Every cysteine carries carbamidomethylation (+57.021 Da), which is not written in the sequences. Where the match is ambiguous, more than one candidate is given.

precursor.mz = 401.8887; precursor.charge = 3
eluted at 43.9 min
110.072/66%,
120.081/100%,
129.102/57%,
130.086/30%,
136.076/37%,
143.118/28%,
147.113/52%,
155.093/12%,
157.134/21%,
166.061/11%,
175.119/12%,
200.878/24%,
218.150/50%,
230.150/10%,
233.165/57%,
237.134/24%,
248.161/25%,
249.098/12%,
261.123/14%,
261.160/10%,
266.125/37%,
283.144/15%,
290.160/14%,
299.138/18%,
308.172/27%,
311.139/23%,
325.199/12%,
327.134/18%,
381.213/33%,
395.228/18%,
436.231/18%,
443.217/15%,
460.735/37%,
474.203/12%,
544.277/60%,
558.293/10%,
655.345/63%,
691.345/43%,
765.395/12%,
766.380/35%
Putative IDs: {"IAVHQPYFTK": 0.99}
Formula: C58H86N14O14; Mass error: -0.4 ppm; Share of listed intensity explained: 62%; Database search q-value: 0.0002; Protein match: 1-Cys peroxiredoxin (GEV33_013510, A0A8J6H714); Protein positions: 52-61; Organism: Tenebrio molitor; Precursor neutral mass: 1202.644 Da
Ions assigned: y1 = 147.11, y2 = 248.16, y3 = 395.23, y4 = 558.29, y5 = 655.35, y7^2+ = 460.74, y1-18 = 129.10, y1-17 = 130.09, y2-18 = 230.15, y6-18 = 765.40, y6-17 = 766.38, a2 = 157.13, internal VH = 237.13, internal PY = 261.12, internal HQ = 266.13, internal YF-28 = 283.14, internal AVH = 308.17, internal YF = 311.14, internal AVHQ = 436.23, H immonium = 110.07, F immonium = 120.08, Y immonium = 136.08

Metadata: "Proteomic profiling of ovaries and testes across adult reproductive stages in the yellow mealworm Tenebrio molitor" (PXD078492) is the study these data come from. Sample origin: Tenebrio molitor. Sample conditions: material: ovary; time: 1 days post-eclosion. Digestion: trypsin. Instrument and fragmentation method: Q Exactive HF, HCD.